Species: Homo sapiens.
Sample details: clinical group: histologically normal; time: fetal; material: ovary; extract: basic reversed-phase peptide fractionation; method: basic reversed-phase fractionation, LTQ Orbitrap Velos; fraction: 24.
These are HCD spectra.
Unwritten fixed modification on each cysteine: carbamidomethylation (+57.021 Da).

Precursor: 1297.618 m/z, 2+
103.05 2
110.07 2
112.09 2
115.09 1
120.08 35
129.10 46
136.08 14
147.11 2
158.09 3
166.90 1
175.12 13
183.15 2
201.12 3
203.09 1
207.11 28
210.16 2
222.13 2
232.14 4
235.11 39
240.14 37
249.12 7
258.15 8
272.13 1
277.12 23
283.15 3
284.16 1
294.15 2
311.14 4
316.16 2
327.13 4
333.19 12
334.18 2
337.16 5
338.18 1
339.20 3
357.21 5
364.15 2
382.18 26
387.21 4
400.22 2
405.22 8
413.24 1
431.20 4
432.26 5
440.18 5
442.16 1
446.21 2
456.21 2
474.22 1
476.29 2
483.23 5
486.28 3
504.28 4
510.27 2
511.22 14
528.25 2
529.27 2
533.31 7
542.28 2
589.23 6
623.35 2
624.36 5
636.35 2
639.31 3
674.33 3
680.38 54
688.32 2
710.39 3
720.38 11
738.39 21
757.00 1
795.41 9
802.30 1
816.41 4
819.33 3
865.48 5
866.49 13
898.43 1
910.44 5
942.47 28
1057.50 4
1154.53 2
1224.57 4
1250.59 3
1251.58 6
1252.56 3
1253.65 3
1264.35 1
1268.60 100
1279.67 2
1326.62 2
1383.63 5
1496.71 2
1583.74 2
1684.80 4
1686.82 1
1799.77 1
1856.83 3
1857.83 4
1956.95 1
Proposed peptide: AYFEKVGDTSLDPNDFDFTVTGR
Estimated confidence: very high
Modifications: none | Molecular formula: C116H168N28O40 | Calculated mass: 2593.1973 Da | Share of listed intensity explained: 79% | Neutral mass: 2593.221 Da
Fragment annotation: {"y11": 1268.60, "y6": 680.38, "b2": 235.11, "int. EK-H2O": 240.14, "immonium F": 120.08, "y8": 942.47, "a2": 207.11, "b3": 382.18, "int. FE": 277.12, "b6": 738.39, "b4": 511.22, "immonium Y": 136.08, "y1": 175.12, "y3": 333.19, "b6-H2O": 720.38, "b7": 795.41, "int. FEK": 405.22, "int. EK": 258.15, "int. FT": 249.12, "y5": 533.31, "int. PNDFD": 589.23, "y11-NH3": 1251.58, "b8": 910.44, "y4": 432.26, "a4": 483.23, "int. YFE": 440.18, "y12": 1383.63, "int. EKV": 357.21, "int. YF": 311.14, "int. FEK-H2O": 387.21, "y17 iso1": 1857.83, "y2": 232.14, "y9": 1057.50, "int. FEKV": 504.28, "y15": 1684.80, "int. DPN": 327.13, "y11-H2O": 1250.59, "int. YF-CO": 283.15, "b5": 639.31, "int. EKV-H2O": 339.20, "a6": 710.39, "int. SL": 201.12, "y17": 1856.83, "y1-NH3": 158.09, "y3-NH3": 316.16, "int. KVGD": 400.22, "y13": 1496.71, "y14": 1583.74, "int. DFT": 364.15, "immonium R-NH3": 112.09, "int. DPND": 442.16, "int. VGD": 272.13}